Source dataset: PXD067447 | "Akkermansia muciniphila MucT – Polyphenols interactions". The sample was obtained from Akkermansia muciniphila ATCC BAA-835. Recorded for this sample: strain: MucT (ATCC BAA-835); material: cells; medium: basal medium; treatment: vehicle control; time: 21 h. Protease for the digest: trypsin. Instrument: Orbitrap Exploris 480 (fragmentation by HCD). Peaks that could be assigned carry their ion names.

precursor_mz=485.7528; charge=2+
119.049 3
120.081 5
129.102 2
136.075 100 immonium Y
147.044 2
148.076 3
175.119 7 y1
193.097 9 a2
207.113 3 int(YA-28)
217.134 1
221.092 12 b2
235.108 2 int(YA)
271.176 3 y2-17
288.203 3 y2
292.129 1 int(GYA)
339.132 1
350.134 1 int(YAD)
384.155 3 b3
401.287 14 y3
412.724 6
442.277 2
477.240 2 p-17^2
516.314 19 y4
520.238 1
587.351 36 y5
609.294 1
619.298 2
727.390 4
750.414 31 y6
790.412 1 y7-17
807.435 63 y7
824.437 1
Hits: {"YGYADIIR": "high, 99%"}
Calculated monoisotopic mass: 969.4920 Da
Share of listed intensity explained: 90%
Cleavages seen: 7 of 7
Protein match: Cell division protein FtsA (Amuc_1101, B2UR42)
Measured neutral mass: 969.491 Da
Order not shown by the fragments: none